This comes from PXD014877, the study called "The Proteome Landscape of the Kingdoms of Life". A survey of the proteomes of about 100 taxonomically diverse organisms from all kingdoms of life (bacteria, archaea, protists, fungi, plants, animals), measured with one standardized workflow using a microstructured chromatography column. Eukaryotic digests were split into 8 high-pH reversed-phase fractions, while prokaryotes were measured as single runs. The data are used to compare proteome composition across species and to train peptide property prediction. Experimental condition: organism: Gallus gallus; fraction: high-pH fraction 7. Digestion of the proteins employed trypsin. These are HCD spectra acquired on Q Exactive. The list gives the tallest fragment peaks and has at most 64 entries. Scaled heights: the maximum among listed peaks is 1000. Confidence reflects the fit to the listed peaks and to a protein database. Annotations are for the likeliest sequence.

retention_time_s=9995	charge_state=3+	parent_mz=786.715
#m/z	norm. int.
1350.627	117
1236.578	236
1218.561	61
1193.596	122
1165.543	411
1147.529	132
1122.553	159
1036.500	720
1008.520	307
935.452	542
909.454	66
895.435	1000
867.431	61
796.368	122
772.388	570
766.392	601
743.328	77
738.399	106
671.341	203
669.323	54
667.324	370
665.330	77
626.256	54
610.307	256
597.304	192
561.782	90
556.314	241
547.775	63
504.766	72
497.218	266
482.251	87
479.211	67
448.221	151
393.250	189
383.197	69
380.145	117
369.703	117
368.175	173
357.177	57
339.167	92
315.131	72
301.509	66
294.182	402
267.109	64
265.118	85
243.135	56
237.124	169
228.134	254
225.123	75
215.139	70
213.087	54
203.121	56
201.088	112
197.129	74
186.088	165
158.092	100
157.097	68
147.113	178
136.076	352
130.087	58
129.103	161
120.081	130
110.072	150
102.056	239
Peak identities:
mz,ion
147.113,y1 +K
294.182,y2 +F
393.250,y3 +V
197.129,y3^2
556.314,y4 +Y
671.341,y5 +D
772.388,y6 +T
935.452,y7 +Y
1036.500,y8 +T
1165.543,y9 +E
1236.578,y10 +A
1350.627,y11 +N
368.175,b3 +VMH
497.218,b4 +E
610.307,b5 +L
667.324,b6 +G
766.392,b7 +V
895.435,b8 +E
448.221,b8^2
1008.520,b9 +L
504.766,b9^2
1122.553,b10 +N
561.782,b10^2
1193.596,b11 +A
597.304,b11^2
129.103,y1-18
130.087,y1-17
1147.529,y9-18
1218.561,y10-18
479.211,b4-18
203.121,a2
738.399,a7
157.097,int(GV)
158.092,int(NA-28)
186.088,int(NA)
201.088,int(AE)
215.139,int(EL-28)
225.123,int(EL-18)
228.134,int(LN)
237.124,int(TY-28)
243.135,int(EL)
265.118,int(TY)
267.109,int(HE)
315.131,int(NAE)
339.167,int(ELN-18)
357.177,int(ELN)
380.145,int(YTD)
102.056,imm(E)
110.072,imm(H)
120.081,imm(F)
136.076,imm(Y)
Best hit: VMHELGVELNAETYTDYVFK
Confidence in the match: very strong, 99%
Monoisotopic mass: 2357.1249 Da | Matched intensity: 92% | Protein's organism: Gallus gallus | Precursor neutral mass: 2357.123 Da